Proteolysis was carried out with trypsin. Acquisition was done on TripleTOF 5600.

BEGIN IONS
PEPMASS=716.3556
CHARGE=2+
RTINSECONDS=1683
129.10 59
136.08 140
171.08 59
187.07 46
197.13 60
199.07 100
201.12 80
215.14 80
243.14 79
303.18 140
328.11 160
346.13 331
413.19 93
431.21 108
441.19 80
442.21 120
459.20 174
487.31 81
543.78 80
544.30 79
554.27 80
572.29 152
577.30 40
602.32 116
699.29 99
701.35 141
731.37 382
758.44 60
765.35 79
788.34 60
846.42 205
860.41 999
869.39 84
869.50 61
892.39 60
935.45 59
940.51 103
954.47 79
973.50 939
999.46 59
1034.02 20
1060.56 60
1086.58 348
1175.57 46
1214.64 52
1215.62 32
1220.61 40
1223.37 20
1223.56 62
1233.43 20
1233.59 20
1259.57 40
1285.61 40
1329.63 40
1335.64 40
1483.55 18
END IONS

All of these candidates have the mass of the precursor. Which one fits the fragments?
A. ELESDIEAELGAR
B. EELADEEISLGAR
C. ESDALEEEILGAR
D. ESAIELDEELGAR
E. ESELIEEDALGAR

It is E, ESELIEEDALGAR.

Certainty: 99%
Ion assignments: [(303.18, "y3"), (487.31, "y5"), (602.32, "y6"), (731.37, "y7"), (860.41, "y8"), (973.50, "y9"), (1086.58, "y10"), (543.78, "y10++"), (1215.62, "y11"), (346.13, "b3"), (459.20, "b4"), (572.29, "b5"), (701.35, "b6"), (1285.61, "y12-NH3"), (328.11, "b3-H2O"), (441.19, "b4-H2O"), (431.21, "a4"), (544.30, "a5"), (215.14, "int(EL-CO)"), (243.14, "int(EL)")]